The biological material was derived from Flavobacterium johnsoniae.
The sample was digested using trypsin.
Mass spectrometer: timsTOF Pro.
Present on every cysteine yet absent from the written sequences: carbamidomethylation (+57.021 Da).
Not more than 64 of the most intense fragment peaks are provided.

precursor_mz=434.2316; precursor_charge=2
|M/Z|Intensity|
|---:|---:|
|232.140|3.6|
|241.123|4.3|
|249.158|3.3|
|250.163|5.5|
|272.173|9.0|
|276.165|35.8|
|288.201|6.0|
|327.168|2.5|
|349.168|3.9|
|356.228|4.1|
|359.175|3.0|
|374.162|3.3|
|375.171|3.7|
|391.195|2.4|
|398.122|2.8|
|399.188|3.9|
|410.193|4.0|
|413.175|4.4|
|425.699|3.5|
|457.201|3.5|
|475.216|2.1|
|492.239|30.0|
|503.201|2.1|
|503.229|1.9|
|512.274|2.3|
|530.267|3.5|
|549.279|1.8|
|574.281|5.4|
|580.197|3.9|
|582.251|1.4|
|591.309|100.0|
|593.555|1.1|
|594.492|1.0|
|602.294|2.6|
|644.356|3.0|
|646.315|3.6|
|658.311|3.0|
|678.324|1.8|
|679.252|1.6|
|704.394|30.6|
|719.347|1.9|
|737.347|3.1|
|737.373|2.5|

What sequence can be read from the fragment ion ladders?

From precursor m/z 434.2316 and charge 2+, the neutral mass comes to 866.449 Da.

With water plus a proton (19.018) as the starting point, the y ladder from the C-terminus reads:
y2 276.165: +257.147 = maybe E + K, or R + T; order not shown
y3 391.195: +115.030 = D
y4 492.239: +101.044 = T
y5 591.309: +99.070 = V
y6 704.394: +113.085 = L/I
Last y ion to whole peptide (MH+): 163.06 = Y

Partial sequence: YLVTD[257.147 Da]. I and L are not distinguished.

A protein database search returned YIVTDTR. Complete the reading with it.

- TR: calculated 257.149, observed 257.147
Total: 866.450 Da calculated, 866.449 Da from the precursor.

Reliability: high, 99%
Fragment assignments:
  276.17 y2
  391.20 y3
  492.24 y4
  591.31 y5
  704.39 y6
  374.16 y3-NH3
  475.22 y4-NH3
  574.28 b5-H2O
  249.16 a2